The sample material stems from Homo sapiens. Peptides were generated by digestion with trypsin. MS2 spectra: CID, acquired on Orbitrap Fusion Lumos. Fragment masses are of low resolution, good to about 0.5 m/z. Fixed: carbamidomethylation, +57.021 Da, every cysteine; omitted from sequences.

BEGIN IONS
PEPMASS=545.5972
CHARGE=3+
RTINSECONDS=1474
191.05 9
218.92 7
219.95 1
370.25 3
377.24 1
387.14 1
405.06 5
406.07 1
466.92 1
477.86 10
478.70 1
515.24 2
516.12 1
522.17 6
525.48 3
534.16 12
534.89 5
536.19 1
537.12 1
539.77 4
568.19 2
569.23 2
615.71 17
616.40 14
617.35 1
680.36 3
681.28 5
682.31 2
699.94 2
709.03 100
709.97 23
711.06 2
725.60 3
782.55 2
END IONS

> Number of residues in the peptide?
Residues: 14.

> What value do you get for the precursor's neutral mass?
(m/z − 1.00728) × 3 = 1633.770 Da.

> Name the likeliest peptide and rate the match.
AFGEYLSQSHPENR
ID confidence: 90%

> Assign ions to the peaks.
709.03: y12++, 615.71: y10++, 534.16: y9++, 477.86: y8++, 191.05: a2, 522.17: y13+++, 405.06: b4, 681.28: b6, 539.77: p-H2O+++, 680.36: y11++, 370.25: y6++, 782.55: y13++, 699.94: y12-H2O++, 682.31: b6 13C, 406.07: b4 13C

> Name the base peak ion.
m/z 709.03 is identified as y12++, representing the last 12 residues (GEYLSQSHPENR), charge 2+.

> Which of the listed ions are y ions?
y6, y8, y9, y10, y11, y12 and y13.

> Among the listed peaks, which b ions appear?
b4 and b6.

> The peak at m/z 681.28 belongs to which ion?
m/z 681.28 is assigned as b6, that is, the first 6 residues (AFGEYL), charge 1+.